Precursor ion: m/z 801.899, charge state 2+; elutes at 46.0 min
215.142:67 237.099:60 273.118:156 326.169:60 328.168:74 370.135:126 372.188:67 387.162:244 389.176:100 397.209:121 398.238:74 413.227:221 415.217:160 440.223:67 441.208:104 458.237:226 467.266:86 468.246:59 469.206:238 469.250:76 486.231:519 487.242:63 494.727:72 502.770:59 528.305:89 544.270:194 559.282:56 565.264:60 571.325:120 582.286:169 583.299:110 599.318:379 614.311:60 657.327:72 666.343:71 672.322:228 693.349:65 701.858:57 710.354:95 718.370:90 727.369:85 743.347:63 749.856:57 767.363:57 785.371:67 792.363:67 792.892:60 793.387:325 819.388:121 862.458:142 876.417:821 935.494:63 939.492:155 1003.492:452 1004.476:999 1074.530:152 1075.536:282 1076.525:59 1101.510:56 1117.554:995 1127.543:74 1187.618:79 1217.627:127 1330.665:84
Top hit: NSANVLQGFQMHTR (confidence 0.99)
PTMs: none
Elemental formula: C67H107N23O21S
Backbone bonds with an ion: 9 of 13
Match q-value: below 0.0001
Protein match: MAP kinase-activating death domain protein (MADD, Q8WXG6)
Residues: 498-511
Taxon: Homo sapiens
Observed mass: 1601.783 Da
Annotation:
m/z 413.227: y3
m/z 544.270: y4
m/z 672.322: y5
m/z 819.388: y6
m/z 876.417: y7
m/z 1004.476: y8
m/z 1117.554: y9
m/z 559.282: y9^2
m/z 1330.665: y11
m/z 273.118: b3
m/z 387.162: b4
m/z 486.231: b5
m/z 599.318: b6
m/z 727.369: b7
m/z 657.327: y11-17^2
m/z 370.135: b4-17
m/z 469.206: b5-17
m/z 582.286: b6-17
m/z 710.354: b7-17
m/z 767.363: b8-17
m/z 458.237: a5
m/z 792.892: precursor-18^2
m/z 793.387: precursor-17^2
m/z 372.188: int. SANV
m/z 398.238: int. ANVL

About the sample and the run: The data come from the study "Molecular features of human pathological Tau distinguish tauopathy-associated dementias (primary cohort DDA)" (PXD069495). Species sampled: Homo sapiens. Recorded for this sample: material: cerebral cortex; clinical group: chronic traumatic encephalopathy; extract: sarkosyl-insoluble fraction. Digestion was done with trypsin. The mass spectrometer was timsTOF Pro.